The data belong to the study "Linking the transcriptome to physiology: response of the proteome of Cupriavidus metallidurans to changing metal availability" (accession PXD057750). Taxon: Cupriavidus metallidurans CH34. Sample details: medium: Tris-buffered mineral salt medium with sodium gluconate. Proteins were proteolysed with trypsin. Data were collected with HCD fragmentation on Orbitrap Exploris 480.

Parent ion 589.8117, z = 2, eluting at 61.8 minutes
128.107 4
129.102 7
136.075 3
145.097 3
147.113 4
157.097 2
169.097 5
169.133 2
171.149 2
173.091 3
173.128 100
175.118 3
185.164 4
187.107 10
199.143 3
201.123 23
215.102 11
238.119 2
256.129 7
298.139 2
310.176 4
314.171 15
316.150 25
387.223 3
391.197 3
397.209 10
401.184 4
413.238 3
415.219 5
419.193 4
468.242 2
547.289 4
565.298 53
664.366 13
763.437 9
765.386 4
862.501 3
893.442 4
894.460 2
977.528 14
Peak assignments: {"175.118": "y1+", "765.386": "y6+", "893.442": "y7+", "173.091": "b2+", "397.209": "b4-NH3+", "145.097": "a2+"}
Leading candidate: TALQNDTFLR [0.90]
Modifications: none
Monoisotopic mass: 1177.6091 Da
Precursor mass error: -0.2 ppm
Bond coverage: 4 of 9
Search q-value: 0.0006
Order not fixed by the main ion series: T1-A2, N5-L9